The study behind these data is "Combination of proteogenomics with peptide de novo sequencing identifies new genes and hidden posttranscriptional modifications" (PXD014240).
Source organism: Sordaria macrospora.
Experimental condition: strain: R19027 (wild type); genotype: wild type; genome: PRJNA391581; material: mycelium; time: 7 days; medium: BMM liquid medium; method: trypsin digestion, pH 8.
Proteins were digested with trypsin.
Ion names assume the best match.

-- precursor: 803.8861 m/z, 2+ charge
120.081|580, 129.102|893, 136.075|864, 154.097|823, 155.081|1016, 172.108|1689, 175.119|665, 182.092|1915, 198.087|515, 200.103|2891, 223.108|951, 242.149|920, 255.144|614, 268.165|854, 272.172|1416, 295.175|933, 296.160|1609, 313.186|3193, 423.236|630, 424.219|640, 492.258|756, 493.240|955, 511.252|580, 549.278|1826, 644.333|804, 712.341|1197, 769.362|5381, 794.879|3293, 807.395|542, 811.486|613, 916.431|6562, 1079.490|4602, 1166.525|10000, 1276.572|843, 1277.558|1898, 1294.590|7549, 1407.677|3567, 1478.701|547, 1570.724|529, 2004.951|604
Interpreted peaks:
1166.525 → y10
1294.590 → y11
916.431 → y8
769.362 → y7
1079.490 → y9
1407.677 → y12
794.879 → prec-H2O²⁺
313.186 → b3
200.103 → b2
182.092 → b2-H2O
1277.558 → y11-NH3
549.278 → y5
172.108 → a2
296.160 → b3-NH3
272.172 → y2
712.341 → y6
295.175 → b3-H2O
242.149 → IQ internal
136.075 → immonium Y
1276.572 → y11-H2O
492.258 → y4
175.119 → y1
424.219 → b4-NH3
423.236 → b4-H2O
255.144 → y2-NH3
511.252 → b5-NH3
120.081 → immonium F
1478.701 → y13
Top hit: QAIQSYFGYGGYPR
Estimated probability: 99%
PTMs: none
Elemental formula: C75H103N19O21
Theoretical neutral mass: 1605.7576 Da
Precursor mass error: +0.0 ppm
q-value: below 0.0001
Taxon: Sordaria macrospora
Neutral mass: 1605.758 Da